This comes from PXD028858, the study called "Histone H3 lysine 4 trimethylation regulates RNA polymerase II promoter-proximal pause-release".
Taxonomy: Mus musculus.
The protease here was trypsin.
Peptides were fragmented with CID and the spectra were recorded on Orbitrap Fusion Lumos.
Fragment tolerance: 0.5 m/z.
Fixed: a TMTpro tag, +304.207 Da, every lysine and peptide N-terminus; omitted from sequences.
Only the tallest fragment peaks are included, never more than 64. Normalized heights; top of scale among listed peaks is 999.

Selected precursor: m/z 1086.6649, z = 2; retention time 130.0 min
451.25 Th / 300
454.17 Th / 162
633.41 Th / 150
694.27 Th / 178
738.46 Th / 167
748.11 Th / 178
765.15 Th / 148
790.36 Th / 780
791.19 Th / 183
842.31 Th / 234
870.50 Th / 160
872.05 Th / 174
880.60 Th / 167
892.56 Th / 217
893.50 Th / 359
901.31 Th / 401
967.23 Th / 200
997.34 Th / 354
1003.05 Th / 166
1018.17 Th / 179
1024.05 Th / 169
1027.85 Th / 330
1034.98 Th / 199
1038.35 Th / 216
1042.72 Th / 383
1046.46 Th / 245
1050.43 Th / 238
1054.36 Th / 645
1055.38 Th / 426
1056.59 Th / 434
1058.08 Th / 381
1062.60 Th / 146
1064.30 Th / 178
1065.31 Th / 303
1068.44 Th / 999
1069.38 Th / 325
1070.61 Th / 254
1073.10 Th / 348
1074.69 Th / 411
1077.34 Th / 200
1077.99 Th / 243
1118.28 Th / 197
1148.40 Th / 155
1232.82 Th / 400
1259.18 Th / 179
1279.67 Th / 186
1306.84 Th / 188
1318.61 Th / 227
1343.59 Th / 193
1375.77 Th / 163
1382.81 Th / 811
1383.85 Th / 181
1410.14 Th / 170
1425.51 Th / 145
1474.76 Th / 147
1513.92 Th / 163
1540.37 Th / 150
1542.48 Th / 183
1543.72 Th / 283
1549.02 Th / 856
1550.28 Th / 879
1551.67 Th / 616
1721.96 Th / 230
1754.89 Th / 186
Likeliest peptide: LFEAQGKPELK (0.90)
Calculated monoisotopic mass: 2171.3136 Da
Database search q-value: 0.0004
Precursor neutral mass: 2171.315 Da
Stretches of unproven order: F2-E3, A4-Q5, G6-K7, P8-L10
Peak identities: {"451.25": "y1", "790.36": "y4", "1279.67": "y6", "1754.89": "y10", "694.27": "b3", "893.50": "b5", "1382.81": "b7", "1721.96": "b10", "791.19": "y4 13C", "1383.85": "b7 13C"}